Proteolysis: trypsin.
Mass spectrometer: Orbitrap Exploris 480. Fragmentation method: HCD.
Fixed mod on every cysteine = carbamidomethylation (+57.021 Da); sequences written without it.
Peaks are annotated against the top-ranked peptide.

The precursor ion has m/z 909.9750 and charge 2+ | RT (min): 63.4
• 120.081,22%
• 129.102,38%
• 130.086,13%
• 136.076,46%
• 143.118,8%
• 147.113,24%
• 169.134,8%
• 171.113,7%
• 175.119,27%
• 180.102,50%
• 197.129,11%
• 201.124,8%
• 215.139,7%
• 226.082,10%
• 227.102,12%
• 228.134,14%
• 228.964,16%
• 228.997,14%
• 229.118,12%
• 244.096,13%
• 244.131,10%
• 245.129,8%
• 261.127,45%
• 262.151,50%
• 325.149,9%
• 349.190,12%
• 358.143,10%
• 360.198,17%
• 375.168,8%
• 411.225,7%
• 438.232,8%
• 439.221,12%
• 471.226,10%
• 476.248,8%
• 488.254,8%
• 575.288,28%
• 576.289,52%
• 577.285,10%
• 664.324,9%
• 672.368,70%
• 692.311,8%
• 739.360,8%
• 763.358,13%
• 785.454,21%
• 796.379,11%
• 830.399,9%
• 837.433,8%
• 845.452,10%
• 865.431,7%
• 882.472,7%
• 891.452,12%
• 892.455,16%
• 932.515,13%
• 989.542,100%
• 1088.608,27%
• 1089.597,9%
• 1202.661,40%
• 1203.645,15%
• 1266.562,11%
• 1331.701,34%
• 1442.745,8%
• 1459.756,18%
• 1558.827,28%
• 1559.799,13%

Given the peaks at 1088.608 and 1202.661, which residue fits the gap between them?
Taking the difference yields 114.053, in agreement with asparagine (N), residue mass 114.043.

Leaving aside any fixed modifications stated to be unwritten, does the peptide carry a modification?
Yes - oxidation on M2.

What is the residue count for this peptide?
A total of 16 residues.

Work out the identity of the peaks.
- 120.081: F immonium
- 175.119: y1
- 197.129: b2-CH4SO
- 228.134: int VQ
- 261.127: b2
- 262.151: y2
- 360.198: b3
- 375.168: int M[Oxidation]VQ
- 411.225: int PVVD
- 471.226: b4-NH3
- 476.248: y4
- 488.254: b4
- 672.368: y6
- 785.454: y7
- 830.399: b7
- 932.515: y8
- 989.542: y9
- 1088.608: y10
- 1202.661: y11
- 1331.701: y12
- 1459.756: y13
- 1558.827: y14

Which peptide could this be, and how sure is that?
IM[Oxidation]VQENVGFLPVVDSR (confidence 0.99)

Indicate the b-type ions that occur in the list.
b2, b3, b4 and b7.

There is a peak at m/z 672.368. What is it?
m/z 672.368, ion y6, the last 6 residues (PVVDSR), charge 1+.

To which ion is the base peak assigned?
m/z 989.542 corresponds to y9, i.e. the last 9 residues (GFLPVVDSR), charge 1+.

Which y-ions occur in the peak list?
y1, y2, y4, y6, y7, y8, y9, y10, y11, y12, y13 and y14.